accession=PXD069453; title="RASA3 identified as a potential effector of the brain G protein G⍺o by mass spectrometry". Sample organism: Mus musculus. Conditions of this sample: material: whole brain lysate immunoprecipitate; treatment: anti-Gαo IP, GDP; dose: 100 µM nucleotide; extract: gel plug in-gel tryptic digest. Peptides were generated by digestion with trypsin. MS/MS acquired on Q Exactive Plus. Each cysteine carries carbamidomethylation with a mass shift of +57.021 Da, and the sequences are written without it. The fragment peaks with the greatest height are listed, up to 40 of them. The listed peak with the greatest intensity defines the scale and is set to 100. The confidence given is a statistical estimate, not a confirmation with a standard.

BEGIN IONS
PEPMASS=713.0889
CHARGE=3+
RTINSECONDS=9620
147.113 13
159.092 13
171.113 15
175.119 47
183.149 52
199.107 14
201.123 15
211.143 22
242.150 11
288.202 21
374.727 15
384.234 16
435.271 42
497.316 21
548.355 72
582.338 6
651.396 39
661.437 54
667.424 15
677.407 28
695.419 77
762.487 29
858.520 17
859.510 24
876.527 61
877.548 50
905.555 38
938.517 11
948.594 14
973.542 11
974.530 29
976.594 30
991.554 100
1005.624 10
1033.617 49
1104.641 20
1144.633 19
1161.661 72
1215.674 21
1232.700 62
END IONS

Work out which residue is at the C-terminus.
R = arginine.

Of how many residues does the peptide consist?
Its length is 19 residues.

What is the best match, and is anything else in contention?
{"INRLPTPIAGLDNTILFLR": "99%"}

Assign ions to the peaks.
y8 991.554
b6 695.419
y10 1161.661
y4 548.355
y11 1232.700
y7 876.527
y5 661.437
internal LP-CO 183.149
b10 1033.617
y1 175.119
y3 435.271
b8 905.555
b9 976.594
y6 762.487
y8-NH3 974.530
b6-H2O 677.407
y7-NH3 859.510
internal LP 211.143
y2 288.202
y11-NH3 1215.674
b4 497.316
y9 1104.641
y10-NH3 1144.633
y7-H2O 858.520
b3 384.234
internal GL 171.113
a6 667.424
internal PT 199.107
a9 948.594
y8-H2O 973.542
internal IAG 242.150
a10 1005.624